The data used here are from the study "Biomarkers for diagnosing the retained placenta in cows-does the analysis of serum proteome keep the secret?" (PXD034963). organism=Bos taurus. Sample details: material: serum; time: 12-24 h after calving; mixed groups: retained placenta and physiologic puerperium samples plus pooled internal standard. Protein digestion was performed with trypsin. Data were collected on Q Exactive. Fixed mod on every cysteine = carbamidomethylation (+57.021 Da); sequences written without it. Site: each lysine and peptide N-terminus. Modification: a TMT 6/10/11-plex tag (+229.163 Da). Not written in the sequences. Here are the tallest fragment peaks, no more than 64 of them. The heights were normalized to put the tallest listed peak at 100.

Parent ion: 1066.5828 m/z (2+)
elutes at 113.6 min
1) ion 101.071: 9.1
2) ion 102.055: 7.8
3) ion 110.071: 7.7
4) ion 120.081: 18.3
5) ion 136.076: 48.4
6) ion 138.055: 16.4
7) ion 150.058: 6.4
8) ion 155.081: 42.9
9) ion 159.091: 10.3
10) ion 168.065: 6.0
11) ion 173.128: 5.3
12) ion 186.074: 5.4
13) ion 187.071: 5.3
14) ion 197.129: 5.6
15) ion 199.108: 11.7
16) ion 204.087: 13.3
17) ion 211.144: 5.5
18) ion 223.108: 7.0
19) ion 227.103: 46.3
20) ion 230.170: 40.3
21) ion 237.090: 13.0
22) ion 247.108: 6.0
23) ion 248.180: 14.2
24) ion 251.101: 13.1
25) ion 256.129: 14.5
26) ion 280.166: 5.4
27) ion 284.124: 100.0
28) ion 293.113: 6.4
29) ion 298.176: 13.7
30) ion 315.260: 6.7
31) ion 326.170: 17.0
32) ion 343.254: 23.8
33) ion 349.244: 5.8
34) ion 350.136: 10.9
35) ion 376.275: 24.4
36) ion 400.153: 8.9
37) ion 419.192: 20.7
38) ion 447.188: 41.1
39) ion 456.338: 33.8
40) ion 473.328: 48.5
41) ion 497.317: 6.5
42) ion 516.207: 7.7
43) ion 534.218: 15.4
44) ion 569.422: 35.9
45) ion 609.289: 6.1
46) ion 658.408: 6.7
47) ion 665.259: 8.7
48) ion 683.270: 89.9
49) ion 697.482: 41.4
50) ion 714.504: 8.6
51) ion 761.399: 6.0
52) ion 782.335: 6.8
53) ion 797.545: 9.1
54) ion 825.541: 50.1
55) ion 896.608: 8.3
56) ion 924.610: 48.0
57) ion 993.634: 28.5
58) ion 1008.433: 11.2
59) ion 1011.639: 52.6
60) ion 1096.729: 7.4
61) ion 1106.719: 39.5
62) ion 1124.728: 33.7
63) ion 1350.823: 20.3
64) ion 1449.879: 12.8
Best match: LLLQQVSLPEVPGEYSM (confidence 0.99)
Theoretical neutral mass: 2131.1438 Da | Error: +3.4 ppm | Explained intensity: 81% | Bond coverage: 13 of 16 | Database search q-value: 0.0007 | Organism: Bos taurus | Residues the ladder does not order: P9-E10, P12-E14
Fragment annotation:
y1	150.058
y2	237.090
y3	400.153
y6	683.270
y7	782.335
y9	1008.433
b1	343.254
b2	456.338
b3	569.422
b4	697.482
b5	825.541
b6	924.610
b7	1011.639
b8	1124.728
b10	1350.823
b11	1449.879
y6-H2O	665.259
b7-H2O	993.634
b8-H2O	1106.719
a1	315.260
a5	797.545
a6	896.608
a8	1096.729
internal-PG	155.081
internal-GE	187.071
internal-VP	197.129
internal-PE-CO	199.108
internal-LP	211.144
internal-YS-CO	223.108
internal-PE	227.103
internal-YS	251.101
internal-SLP-H2O	280.166
internal-PGE	284.124
internal-EY	293.113
internal-SLP	298.176
internal-PEV	326.170
internal-GEY	350.136
internal-PGEY	447.188
internal-PGEYS	534.218
internal-PEVPGE	609.289
imm Q	101.071
imm E	102.055
imm Y	136.076
intact tag	230.170